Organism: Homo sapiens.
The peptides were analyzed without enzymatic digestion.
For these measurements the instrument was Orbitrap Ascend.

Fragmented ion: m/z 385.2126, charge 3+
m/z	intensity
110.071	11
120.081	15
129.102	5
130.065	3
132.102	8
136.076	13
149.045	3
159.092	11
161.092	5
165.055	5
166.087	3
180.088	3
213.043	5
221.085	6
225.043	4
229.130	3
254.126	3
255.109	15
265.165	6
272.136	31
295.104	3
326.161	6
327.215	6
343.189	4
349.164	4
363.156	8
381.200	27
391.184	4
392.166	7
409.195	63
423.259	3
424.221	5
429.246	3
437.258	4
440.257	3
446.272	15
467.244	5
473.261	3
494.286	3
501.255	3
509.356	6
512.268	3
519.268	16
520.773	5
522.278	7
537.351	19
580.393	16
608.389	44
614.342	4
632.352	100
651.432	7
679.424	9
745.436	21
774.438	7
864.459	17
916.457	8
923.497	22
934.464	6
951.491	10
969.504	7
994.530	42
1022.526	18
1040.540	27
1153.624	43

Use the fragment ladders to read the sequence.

For the precursor at m/z 385.2126 in charge state 3+, the neutral mass is 1152.616 Da.

The y series goes from the C-terminus, and its starting value is water plus a proton (19.018):
y1 132.102: +113.084 = L/I
y(n) 446.272: +314.170 = a gap that may be K + W (this step gives no order)
y(n) 632.352: +186.080 = W
y(n) 745.436: +113.084 = L/I
Subtracting the last y ion from MH+: 408.19 = an unassigned stretch

Here is the b series, read from the N-terminus and starting from a proton (1.007):
b2 272.136: +271.129 = a gap that may be D + R (this step gives no order)
b3 409.195: +137.059 = H
b4 522.278: +113.083 = L/I
b6 864.459: +342.181 = a gap that may be R + W (this step gives no order)
b7 951.491: +87.032 = S
b8 1022.526: +71.035 = A
MH+ minus water minus the last b ion: 113.09 = L/I

Between the cleavages of b 864.459 and y 446.272, by the precursor mass: 156.10 = R

Combined: [271.129]HLWRSAL. These steps give only the mass of each gap. Each L may be isoleucine.

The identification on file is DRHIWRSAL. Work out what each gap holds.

Gap 271.129 -> DR (271.128)
Whole peptide: calculated 1152.615 Da, measured 1152.616.

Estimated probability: 0.99
Peak assignments: y_5 at 632.352, b_3 at 409.195, prec at 1153.624, a_8 at 994.530, b_2 at 272.136, a_3 at 381.200, a_7 at 923.497, y_6 at 745.436, b_8 at 1022.526, b_6 at 864.459, b_2-NH3 at 255.109, y_4 at 446.272, imm(W) at 159.092, imm(H) at 110.071, b_7 at 951.491, y_1 at 132.102, b_4 at 522.278, b_3-NH3 at 392.166, b_7-NH3 at 934.464, b_7-H2O 2+ at 467.244, b_6-NH3 2+ at 424.221, WR internal at 343.189, y_5-H2O at 614.342, b_3-H2O at 391.184, y_4-NH3 at 429.246, a_4 at 494.286, b_2-H2O at 254.126, WRSA internal at 501.255